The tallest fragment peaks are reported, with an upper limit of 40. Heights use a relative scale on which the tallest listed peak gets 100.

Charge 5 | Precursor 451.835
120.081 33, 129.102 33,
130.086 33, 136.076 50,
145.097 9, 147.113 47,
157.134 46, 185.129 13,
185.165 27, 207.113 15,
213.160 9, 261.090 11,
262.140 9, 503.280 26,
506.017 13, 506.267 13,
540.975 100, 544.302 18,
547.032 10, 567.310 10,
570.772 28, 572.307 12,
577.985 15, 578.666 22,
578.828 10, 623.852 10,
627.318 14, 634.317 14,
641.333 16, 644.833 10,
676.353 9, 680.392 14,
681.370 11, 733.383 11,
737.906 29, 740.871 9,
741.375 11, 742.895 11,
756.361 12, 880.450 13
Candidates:
1. AYGRDIVEAHYRACLYAGVK (confidence 60%)
Observed mass: 2254.139 Da
Matched peaks: {"immonium Y": 136.076, "y1+": 147.113, "y1-H2O+": 129.102, "y1-NH3+": 130.086, "a2+": 207.113, "y10++": 572.307, "y13++ isotope": 741.375, "b6+": 676.353, "y13++": 740.871}

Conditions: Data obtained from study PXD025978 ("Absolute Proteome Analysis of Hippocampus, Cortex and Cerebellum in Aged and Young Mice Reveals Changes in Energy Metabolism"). Organism of origin: Mus musculus. The digesting enzyme was trypsin. Instrument and fragmentation method: Q Exactive HF, HCD.